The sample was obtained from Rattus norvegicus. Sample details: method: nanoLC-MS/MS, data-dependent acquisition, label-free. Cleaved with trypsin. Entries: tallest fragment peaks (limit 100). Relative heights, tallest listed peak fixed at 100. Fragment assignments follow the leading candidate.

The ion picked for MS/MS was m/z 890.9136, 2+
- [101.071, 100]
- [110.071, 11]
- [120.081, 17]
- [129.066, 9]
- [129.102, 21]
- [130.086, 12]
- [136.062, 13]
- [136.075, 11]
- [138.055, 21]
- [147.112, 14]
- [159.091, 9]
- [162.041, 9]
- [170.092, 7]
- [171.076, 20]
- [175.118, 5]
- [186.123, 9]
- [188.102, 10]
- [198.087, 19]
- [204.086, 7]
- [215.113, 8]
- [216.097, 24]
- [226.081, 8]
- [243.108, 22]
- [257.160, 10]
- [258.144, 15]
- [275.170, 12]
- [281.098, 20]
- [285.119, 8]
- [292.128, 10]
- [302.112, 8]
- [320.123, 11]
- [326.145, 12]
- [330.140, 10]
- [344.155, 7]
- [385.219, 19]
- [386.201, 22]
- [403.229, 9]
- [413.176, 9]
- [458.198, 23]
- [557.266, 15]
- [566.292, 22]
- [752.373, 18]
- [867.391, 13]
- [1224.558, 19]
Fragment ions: 101.071 is a1 | 129.066 is b1 | 129.102 is y1-H2O | 130.086 is y1-NH3 | 136.075 is Imm-Y | 147.112 is y1 | 159.091 is Imm-W | 188.102 is a2 | 198.087 is b2-H2O | 215.113 is int(QN-CO) | 216.097 is b2 | 243.108 is int(QN) | 257.160 is y2-H2O | 258.144 is y2-NH3 | 275.170 is y2 | 292.128 is int(YQ) | 302.112 is int(DW) | 326.145 is b3-H2O | 330.140 is int(SQN) | 344.155 is b3 | 385.219 is y3-H2O | 386.201 is y3-NH3 | 403.229 is y3 | 458.198 is b4 | 557.266 is b5 | 566.292 is y4 | 752.373 is y5 | 867.391 is y6 | 1224.558 is y10
Top candidate: [Carbamidomethyl]-ASQNVGSNVDWYQQK
Estimated probability: 90%
Molecular formula: C76H113N23O27 | Matched intensity: 74%